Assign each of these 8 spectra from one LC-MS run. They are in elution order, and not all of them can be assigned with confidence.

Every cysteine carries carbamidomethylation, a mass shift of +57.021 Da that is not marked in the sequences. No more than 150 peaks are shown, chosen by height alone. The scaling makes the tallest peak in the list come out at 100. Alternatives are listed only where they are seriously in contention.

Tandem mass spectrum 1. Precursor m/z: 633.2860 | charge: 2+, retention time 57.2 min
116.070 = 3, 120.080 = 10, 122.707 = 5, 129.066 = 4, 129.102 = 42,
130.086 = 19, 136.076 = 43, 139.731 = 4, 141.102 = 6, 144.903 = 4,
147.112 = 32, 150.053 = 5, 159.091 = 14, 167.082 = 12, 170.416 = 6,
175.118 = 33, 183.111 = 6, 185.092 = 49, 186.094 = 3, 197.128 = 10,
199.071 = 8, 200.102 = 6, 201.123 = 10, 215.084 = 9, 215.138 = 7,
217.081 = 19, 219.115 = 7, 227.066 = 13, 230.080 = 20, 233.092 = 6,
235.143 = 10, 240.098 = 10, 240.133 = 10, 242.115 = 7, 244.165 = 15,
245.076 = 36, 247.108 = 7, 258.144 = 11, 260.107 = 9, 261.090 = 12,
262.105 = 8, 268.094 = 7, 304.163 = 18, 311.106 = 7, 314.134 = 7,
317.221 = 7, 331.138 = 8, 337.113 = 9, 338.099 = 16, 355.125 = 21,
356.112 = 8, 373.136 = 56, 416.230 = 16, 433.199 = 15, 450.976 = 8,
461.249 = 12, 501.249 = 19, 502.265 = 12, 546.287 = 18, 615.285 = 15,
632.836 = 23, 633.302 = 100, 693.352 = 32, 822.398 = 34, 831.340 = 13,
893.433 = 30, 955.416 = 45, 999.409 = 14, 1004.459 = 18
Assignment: EDQAEFLEER [confident, 99%]
Monoisotopic mass: 1264.5572 Da
Identified fragments:
imm F 120.08
y1+ 175.12
a2+ 217.08
b2-H2O+ 227.07
b2+ 245.08
y2+ 304.16
b3-H2O+ 355.13
b3-NH3+ 356.11
b3+ 373.14
y3+ 433.20
y4+ 546.29
y5+ 693.35
y6+ 822.40
y7+ 893.43
y8-NH3+ 1004.46

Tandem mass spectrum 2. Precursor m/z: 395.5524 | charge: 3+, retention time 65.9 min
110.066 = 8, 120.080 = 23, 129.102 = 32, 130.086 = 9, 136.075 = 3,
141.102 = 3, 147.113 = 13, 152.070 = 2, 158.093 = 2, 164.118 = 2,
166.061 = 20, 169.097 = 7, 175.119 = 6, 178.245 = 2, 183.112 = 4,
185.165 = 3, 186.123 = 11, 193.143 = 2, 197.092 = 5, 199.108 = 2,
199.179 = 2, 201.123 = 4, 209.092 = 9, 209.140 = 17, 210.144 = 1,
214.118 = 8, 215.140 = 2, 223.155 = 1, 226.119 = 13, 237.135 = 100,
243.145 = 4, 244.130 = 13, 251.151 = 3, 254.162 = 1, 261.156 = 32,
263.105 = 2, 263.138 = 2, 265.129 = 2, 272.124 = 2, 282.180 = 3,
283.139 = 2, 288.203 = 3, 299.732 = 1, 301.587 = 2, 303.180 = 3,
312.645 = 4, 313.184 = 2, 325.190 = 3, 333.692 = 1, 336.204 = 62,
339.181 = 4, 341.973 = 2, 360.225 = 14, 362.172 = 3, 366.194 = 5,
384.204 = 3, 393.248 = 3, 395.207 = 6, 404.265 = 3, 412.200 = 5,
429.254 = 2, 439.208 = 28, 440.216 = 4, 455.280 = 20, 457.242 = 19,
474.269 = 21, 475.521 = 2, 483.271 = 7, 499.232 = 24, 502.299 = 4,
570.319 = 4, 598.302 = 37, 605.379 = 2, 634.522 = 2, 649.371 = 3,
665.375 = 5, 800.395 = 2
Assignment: VHVFDLNVNK [confident, 99%]
Monoisotopic mass: 1183.6350 Da
Protein match: Uncharacterized protein (g.24733, A0A1B6GIP3)
Identified fragments:
b2-H2O++ 110.07
imm F 120.08
y1-H2O+ 129.10
y1-NH3+ 130.09
y1+ 147.11
NV-CO internal 186.12
a2+ 209.14
a2+ 13C 210.14
NV internal 214.12
b2+ 237.14
y2-H2O+ 243.15
y2-NH3+ 244.13
y2+ 261.16
FD internal 263.11
b3+ 336.20
y3+ 360.23
VFD internal 362.17
HVF internal 384.20
a4+ 455.28
y4-NH3+ 457.24
y4+ 474.27
b4+ 483.27
HVFD internal 499.23
b5+ 598.30

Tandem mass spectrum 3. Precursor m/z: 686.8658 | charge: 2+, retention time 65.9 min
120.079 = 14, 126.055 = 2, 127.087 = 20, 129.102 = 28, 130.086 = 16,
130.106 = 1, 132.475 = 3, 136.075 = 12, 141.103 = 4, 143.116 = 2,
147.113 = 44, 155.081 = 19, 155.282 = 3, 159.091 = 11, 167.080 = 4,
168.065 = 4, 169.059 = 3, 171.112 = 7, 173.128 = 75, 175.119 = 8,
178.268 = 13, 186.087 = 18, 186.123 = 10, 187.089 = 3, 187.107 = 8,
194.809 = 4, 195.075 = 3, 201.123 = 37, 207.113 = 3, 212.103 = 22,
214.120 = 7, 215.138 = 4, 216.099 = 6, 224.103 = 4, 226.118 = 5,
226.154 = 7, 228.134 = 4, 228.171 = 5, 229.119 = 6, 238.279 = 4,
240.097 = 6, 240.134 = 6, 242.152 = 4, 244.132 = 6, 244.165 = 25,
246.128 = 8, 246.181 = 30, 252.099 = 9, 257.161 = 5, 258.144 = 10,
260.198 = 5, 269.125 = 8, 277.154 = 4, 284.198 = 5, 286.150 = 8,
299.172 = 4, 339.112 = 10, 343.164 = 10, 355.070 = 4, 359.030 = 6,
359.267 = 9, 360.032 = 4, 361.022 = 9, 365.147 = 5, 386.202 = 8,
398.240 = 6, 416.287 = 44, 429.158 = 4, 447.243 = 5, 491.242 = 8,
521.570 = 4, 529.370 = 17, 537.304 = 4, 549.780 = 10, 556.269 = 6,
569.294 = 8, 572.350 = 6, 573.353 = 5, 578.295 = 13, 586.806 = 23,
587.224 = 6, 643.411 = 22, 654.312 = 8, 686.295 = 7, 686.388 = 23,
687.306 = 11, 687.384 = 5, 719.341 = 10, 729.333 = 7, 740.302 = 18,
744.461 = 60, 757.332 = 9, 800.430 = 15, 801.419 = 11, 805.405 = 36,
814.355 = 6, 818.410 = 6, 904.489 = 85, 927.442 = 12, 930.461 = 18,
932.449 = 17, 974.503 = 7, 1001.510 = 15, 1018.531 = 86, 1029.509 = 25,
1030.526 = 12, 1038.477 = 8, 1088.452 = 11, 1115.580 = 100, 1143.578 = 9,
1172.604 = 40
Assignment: SLGPNCTNIGLVK [confident, 99%]
Monoisotopic mass: 1371.7180 Da
Protein match: Malonyl-CoA:ACP transacylase (MAT) domain-containing protein (g.38079, A0A1B6FMW8)
Identified fragments:
GP-CO internal 127.09
y1-H2O+ 129.10
y1-NH3+ 130.09
y1-H2O+ 13C 130.11
LG-CO internal 143.12
y1+ 147.11
GP internal 155.08
LG internal 171.11
a2+ 173.13
b2+ 201.12
PN internal 212.10
TN internal 216.10
NI internal 228.13
y2-H2O+ 228.17
b3-H2O+ 240.13
y2+ 246.18
b3+ 258.14
GPN internal 269.13
IGL internal 284.20
y3+ 359.27
TNIG internal 386.20
NIGL internal 398.24
y4+ 416.29
y5+ 529.37
y10-NH3++ 549.78
y11-NH3++ 578.30
y11++ 586.81
PNCTN internal 587.22
y6+ 643.41
y7+ 744.46
y8+ 904.49
y9-NH3+ 1001.51
y9+ 1018.53
y10+ 1115.58
y11+ 1172.60

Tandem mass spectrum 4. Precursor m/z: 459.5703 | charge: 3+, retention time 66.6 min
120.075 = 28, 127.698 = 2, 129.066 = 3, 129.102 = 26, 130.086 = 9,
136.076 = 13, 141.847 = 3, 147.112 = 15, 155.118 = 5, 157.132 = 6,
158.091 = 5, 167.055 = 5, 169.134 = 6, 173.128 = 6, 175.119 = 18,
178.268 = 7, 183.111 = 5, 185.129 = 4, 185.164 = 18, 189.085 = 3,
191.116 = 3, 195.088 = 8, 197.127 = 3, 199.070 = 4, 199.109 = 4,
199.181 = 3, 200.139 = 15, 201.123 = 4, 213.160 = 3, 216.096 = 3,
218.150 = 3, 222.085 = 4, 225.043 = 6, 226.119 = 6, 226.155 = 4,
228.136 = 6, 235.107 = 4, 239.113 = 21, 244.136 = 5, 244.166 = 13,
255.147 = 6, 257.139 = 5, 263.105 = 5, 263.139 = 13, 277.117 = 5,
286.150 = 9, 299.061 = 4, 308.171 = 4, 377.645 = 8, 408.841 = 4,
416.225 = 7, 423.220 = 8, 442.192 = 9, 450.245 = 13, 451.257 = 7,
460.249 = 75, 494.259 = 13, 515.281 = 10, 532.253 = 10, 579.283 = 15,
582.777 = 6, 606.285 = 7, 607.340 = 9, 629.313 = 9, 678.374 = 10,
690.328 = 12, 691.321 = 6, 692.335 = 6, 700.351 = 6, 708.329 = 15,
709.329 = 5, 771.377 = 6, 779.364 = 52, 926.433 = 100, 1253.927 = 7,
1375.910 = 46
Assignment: LVTHFAEEFQR [confident, 99%]
Monoisotopic mass: 1375.6884 Da
Identified fragments:
y1-NH3+ 158.09
y1+ 175.12
a2+ 185.16
b2+ 213.16
y2-NH3+ 286.15
y3+ 450.25
b4+ 451.26
y8++ 532.25
y4+ 579.28
y9++ 582.78
y5-H2O+ 690.33
y5+ 708.33
y5+ 13C 709.33
y6+ 779.36
y7+ 926.43

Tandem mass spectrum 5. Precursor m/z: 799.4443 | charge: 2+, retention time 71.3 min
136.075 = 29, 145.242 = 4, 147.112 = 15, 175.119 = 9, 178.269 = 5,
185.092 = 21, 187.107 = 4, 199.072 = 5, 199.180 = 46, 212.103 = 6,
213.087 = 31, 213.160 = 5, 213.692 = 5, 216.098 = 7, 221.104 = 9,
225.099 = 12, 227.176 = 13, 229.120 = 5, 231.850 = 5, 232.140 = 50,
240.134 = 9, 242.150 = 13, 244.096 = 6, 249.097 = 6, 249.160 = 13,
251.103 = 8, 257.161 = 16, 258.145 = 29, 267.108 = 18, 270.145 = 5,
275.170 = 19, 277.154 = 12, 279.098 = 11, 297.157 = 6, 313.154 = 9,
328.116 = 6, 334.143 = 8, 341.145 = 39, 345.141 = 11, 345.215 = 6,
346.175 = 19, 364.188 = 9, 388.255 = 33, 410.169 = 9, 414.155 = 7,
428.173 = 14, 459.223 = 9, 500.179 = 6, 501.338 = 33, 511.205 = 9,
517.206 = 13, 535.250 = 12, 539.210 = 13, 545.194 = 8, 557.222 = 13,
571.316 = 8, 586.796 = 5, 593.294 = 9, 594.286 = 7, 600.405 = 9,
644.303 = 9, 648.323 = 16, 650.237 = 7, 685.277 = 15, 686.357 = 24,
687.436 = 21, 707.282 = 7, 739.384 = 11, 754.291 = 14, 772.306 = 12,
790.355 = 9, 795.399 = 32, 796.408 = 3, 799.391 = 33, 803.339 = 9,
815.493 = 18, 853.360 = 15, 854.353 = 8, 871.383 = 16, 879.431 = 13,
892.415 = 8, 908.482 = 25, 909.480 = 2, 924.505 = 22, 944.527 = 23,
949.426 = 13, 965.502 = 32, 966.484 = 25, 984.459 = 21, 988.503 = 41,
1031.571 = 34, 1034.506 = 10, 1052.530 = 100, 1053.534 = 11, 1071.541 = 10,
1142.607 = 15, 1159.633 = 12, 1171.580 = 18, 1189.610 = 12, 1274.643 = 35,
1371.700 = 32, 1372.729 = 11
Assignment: LLPDQSEQSVLLQK [confident, 99%]
Monoisotopic mass: 1596.8723 Da
Protein match: Importin N-terminal domain-containing protein (g.30414, A0A1B6FN40)
Identified fragments:
y1+ 147.11
a2+ 199.18
b2+ 227.18
y2-H2O+ 257.16
y2-NH3+ 258.15
y2+ 275.17
PDQ internal 341.15
QSE internal 345.14
y3+ 388.26
PDQS internal 428.17
y4+ 501.34
PDQSE internal 557.22
y10-H2O++ 571.32
y5+ 600.41
PDQSEQ internal 685.28
y12++ 686.36
y6+ 687.44
y7+ 815.49
y8+ 944.53
y9+ 1031.57
y10-NH3+ 1142.61
y10+ 1159.63
y11+ 1274.64
y12+ 1371.70

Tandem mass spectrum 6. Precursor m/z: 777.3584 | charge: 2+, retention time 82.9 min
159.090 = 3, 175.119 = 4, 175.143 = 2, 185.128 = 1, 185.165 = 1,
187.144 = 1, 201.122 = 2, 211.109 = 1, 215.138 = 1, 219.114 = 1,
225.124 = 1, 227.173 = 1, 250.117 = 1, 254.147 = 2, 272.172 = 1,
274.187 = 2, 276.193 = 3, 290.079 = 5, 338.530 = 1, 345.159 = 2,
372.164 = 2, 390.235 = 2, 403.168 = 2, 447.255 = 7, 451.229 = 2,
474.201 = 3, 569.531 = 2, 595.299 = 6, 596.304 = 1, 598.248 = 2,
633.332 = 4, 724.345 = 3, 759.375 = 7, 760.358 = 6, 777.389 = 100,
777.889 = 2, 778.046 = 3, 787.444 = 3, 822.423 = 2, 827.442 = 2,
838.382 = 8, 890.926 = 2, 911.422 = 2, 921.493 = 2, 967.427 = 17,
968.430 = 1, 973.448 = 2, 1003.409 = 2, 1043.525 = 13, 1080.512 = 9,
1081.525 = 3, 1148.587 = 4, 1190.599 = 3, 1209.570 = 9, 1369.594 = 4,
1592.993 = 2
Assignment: LACEIENEFLCR [confident, 99%]
Monoisotopic mass: 1552.7014 Da
Protein match: Apple domain-containing protein (g.4861, A0A1B6GHV9)
Identified fragments:
y1+ 175.12
b2+ 185.13
b3+ 345.16
b4+ 474.20
y4+ 595.30
y4+ 13C 596.30
y5+ 724.35
y6+ 838.38
y7+ 967.43
y7+ 13C 968.43
y8+ 1080.51
y8+ 13C 1081.53
y10+ 1369.59

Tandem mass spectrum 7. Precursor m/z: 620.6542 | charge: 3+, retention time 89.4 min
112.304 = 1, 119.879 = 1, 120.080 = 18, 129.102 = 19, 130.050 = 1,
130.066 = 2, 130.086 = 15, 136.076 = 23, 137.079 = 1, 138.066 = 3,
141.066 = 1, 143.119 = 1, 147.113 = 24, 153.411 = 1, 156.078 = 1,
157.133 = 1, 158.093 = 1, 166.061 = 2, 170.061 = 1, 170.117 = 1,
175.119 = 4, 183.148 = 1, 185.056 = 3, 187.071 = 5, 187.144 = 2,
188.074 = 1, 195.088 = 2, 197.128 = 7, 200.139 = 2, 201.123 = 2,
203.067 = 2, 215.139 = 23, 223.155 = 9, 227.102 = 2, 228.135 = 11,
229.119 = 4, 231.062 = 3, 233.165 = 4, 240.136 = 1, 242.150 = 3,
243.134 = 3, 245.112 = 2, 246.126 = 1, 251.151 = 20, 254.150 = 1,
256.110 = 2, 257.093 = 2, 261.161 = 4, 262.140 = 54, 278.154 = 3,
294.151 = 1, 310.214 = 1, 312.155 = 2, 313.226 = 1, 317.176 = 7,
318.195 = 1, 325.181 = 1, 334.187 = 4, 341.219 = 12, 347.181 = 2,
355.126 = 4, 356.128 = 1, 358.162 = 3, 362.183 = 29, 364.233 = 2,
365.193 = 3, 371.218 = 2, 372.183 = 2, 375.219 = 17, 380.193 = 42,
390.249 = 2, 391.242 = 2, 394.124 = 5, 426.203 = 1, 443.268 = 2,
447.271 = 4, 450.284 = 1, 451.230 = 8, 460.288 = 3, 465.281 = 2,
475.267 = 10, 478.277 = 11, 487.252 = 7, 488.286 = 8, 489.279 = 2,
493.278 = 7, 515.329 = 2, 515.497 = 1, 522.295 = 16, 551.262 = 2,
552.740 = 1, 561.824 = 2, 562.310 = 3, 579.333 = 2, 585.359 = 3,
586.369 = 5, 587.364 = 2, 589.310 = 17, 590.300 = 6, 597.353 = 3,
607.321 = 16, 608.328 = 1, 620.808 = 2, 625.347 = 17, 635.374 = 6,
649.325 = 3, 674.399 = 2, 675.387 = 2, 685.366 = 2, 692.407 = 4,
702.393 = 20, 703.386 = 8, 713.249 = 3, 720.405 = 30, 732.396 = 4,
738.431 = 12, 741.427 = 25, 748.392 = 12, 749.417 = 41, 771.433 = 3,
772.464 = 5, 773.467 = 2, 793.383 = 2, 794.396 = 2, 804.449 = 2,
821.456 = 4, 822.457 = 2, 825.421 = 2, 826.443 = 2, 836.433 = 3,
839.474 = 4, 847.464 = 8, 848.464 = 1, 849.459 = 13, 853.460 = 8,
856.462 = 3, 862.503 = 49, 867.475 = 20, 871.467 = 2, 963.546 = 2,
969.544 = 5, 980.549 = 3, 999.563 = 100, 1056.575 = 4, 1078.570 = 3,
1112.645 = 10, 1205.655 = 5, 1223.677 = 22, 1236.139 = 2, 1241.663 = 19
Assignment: EHLAKLGLYQGDISCR [leaning, 75%]
Identified fragments:
imm Y 136.08
imm Y 13C 137.08
y1-NH3+ 158.09
y1+ 175.12
b3-H2O+ 362.18
b7++ 375.22
b3+ 380.19
HLAK internal 450.28
b4+ 451.23
b5+ 579.33
b6-H2O+ 674.40
b6-NH3+ 675.39
b6+ 692.41
b7-NH3+ 732.40
b8+ 862.50

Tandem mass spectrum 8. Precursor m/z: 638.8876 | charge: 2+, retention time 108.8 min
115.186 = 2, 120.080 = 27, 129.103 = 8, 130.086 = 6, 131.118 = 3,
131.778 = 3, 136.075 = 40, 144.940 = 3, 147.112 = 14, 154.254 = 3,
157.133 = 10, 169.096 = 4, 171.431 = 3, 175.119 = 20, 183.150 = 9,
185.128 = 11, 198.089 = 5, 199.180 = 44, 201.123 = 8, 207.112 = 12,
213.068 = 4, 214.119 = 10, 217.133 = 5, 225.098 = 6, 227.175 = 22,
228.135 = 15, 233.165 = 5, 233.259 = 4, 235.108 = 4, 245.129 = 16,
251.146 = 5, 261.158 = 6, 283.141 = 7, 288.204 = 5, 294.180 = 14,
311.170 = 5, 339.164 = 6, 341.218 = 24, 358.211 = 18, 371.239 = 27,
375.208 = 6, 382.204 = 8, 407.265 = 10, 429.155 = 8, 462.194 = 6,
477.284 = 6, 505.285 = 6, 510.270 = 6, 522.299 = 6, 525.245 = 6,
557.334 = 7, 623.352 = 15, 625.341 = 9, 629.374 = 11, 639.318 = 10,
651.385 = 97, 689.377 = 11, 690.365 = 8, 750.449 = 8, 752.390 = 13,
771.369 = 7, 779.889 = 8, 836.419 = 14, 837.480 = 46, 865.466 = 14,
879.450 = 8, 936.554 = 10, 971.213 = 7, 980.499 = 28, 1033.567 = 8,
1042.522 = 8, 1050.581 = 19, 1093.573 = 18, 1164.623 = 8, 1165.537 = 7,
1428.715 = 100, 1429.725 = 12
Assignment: LLNVSVPFLFK [confident, 99%]
Monoisotopic mass: 1275.7591 Da
Protein match: Iron-sulfur clusters transporter ABCB7, mitochondrial (g.32166, A0A1B6EIM7)
Identified fragments:
imm F 120.08
y1-H2O+ 129.10
y1-NH3+ 130.09
y1+ 147.11
a2+ 199.18
b2+ 227.18
y2+ 294.18
b3+ 341.22
PFL internal 358.21
y3+ 407.27
y5+ 651.39
y6+ 750.45
y7+ 837.48
y8+ 936.55
y9-NH3+ 1033.57

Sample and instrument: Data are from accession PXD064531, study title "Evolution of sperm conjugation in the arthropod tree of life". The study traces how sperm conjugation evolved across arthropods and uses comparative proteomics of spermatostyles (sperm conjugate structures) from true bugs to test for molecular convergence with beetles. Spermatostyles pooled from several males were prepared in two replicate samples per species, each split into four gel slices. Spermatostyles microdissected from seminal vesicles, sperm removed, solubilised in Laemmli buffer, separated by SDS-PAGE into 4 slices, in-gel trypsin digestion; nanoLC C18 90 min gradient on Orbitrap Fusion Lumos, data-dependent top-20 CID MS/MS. Sample conditions: organism: Lepyronia quadrangularis; material: spermatostyles (pooled from several males); extract: SDS-PAGE gel slice, in-gel tryptic digest; fraction: gel slice 2. Digestion protease: trypsin. Measurements were performed with Orbitrap Fusion Lumos as the instrument.